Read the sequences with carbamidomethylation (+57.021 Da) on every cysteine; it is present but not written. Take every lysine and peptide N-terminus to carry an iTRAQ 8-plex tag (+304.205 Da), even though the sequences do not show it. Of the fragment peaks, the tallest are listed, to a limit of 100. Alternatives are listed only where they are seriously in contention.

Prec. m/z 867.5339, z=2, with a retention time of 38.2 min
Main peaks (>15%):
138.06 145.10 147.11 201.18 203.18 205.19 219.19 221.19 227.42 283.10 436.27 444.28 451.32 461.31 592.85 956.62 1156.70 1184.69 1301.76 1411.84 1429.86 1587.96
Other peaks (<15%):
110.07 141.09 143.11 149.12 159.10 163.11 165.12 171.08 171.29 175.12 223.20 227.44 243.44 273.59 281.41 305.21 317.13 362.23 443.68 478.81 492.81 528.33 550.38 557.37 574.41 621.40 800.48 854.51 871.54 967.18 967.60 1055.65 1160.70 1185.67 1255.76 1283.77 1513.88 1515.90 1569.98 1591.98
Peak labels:
mz,ion
436.27,b5(2+)
451.32,y1
461.31,b1
492.81,b6(2+)
528.33,b7(2+)
550.38,y2
557.37,b2-NH3
574.41,b2
592.85,b8(2+)
800.48,b4
854.51,b5-NH3
871.54,b5
967.60,b6-NH3
1055.65,b7
1156.70,a8
1160.70,y8
1184.69,b8
1255.76,y9-H2O
1283.77,b9
ID: RLPEAIAEVK - confident, 99%
Calculated monoisotopic mass: 1733.0661 Da; Precursor error: -7.4 ppm; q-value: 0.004; Order taken from the database: P3-E4

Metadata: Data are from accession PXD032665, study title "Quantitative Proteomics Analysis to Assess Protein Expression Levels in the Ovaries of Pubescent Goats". The specimen is from Capra hircus. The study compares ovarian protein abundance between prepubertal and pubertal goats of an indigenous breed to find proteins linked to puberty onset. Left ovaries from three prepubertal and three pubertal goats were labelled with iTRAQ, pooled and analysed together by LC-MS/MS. Sample details: strain: Anhui white goat; material: ovary; itraq mix: prepubertal and pubertal ovaries. The digesting enzyme was trypsin. Spectrometer: Q Exactive HF.